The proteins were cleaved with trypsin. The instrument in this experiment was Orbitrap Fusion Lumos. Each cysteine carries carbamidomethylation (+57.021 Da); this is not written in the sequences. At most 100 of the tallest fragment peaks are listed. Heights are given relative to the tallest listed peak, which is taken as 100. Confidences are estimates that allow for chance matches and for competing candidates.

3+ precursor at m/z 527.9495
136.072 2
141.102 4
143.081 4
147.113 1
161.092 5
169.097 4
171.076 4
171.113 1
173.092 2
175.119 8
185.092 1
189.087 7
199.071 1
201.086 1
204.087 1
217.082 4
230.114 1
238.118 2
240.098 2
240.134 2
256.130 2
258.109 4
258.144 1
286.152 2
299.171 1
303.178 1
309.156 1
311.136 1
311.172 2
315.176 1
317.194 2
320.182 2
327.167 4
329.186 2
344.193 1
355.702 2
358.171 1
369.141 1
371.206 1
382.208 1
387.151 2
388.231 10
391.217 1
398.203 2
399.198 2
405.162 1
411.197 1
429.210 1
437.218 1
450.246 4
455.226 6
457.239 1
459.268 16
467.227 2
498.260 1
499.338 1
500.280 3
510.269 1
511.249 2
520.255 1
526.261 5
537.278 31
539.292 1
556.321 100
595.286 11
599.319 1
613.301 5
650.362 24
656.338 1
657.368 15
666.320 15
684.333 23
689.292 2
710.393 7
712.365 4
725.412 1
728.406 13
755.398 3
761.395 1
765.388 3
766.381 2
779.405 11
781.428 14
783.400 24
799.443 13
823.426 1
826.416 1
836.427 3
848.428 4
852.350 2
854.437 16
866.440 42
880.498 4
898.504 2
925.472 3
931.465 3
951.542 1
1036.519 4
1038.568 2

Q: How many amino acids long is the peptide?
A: The peptide is 18 residues long.

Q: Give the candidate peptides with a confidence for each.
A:
  APSAAQSAVAATPAAAAR | high

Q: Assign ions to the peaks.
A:
ion	m/z
a2	141.10
int(AA)	143.08
b2	169.10
int(AV)	171.11
int(AT)	173.09
y1	175.12
int(PS)	185.09
int(SAA)	230.11
b3-H2O	238.12
int(PAA)	240.13
b3	256.13
int(SAV)	258.14
a4	299.17
b4-H2O	309.16
int(PAAA)	311.17
y3	317.19
y7-H2O++	320.18
b4	327.17
y7++	329.19
y8-H2O++	355.70
int(SAAQ)	358.17
y4-NH3	371.21
int(PAAAA)	382.21
y4	388.23
y9-H2O++	391.22
b5	398.20
int(PSAAQ)	455.23
y5	459.27
b6	526.26
y6-NH3	539.29
y6	556.32
b7-H2O	595.29
a8	656.34
y7	657.37
b8-H2O	666.32
b8	684.33
y8-H2O	710.39
y8	728.41
b9-H2O	765.39
b9-NH3	766.38
y9-H2O	781.43
b9	783.40
y9	799.44
b10-H2O	836.43
b10	854.44
y10-H2O	880.50
y10	898.50
b11	925.47
y11-H2O	951.54
y12-H2O	1038.57
Probable co-eluting peptide: STSEISFQR (2+), giving b2 189.09, y2 303.18, b4 405.16, y3 450.25, y4 537.28, y5 650.36, y6 779.41, y7 866.44